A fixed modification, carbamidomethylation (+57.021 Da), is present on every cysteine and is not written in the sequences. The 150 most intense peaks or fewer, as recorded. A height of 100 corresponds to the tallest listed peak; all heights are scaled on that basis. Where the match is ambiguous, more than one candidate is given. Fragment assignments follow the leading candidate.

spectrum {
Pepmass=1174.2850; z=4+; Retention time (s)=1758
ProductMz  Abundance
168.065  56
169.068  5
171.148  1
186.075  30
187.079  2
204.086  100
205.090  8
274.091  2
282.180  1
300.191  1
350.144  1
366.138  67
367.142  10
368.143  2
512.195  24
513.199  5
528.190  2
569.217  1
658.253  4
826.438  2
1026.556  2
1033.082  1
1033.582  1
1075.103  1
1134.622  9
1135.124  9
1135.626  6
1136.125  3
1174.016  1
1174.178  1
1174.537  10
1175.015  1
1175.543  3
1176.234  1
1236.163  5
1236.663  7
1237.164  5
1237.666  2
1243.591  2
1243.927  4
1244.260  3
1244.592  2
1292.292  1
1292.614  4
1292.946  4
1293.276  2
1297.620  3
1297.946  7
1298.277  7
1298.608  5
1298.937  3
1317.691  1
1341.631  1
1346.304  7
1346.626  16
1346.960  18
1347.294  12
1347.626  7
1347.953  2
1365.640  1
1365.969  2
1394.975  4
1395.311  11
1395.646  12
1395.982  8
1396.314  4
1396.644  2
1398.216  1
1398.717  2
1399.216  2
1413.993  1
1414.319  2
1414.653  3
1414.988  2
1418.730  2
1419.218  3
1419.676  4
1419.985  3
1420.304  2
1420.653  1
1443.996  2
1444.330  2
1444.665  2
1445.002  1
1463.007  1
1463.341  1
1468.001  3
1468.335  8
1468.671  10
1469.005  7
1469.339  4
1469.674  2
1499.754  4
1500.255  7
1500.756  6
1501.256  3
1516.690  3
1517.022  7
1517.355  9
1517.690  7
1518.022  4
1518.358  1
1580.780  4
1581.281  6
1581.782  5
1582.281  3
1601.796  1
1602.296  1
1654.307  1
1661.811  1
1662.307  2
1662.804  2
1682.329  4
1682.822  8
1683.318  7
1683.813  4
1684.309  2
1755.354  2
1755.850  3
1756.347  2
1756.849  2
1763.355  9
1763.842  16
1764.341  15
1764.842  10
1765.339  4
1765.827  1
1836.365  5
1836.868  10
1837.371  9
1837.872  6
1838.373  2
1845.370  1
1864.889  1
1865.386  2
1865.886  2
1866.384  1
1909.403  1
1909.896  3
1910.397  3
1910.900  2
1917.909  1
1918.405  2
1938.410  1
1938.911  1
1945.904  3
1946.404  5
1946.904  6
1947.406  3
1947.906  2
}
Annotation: 826.438 is y7, 1026.556 is y9, 300.191 is b3, 282.180 is b3-H2O, 171.148 is a2, 168.065 is HexNAc-2H2O, 186.075 is HexNAc-H2O, 204.086 is HexNAc, 366.138 is HexHexNAc, 512.195 is HexHexNAcFuc, 528.190 is Hex2HexNAc, 1033.082 is Y0^2+, 1134.622 is Y1^2+, 1236.163 is Y2^2+, 1398.216 is Y4^2+, 169.068 is HexNAc-2H2O iso1, 187.079 is HexNAc-H2O iso1, 205.090 is HexNAc iso1, 367.142 is HexHexNAc iso1, 368.143 is HexHexNAc iso2, 513.199 is HexHexNAcFuc iso1, 1033.582 is Y0^2+ iso1, 1135.124 is Y1^2+ iso1, 1135.626 is Y1^2+ iso2, 1136.125 is Y1^2+ iso3, 1236.663 is Y2^2+ iso1, 1237.164 is Y2^2+ iso2, 1237.666 is Y2^2+ iso3, 1398.717 is Y4^2+ iso1, 1399.216 is Y4^2+ iso2
First choice: VVTVAALGTNISIHKDEIGK carrying about 2629 Da of N-glycan of unsettled composition, probability 90%

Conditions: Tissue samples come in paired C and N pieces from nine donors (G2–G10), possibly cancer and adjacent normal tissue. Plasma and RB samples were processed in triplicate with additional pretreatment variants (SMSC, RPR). Proteolysis was carried out with trypsin. Frag. method: HCD.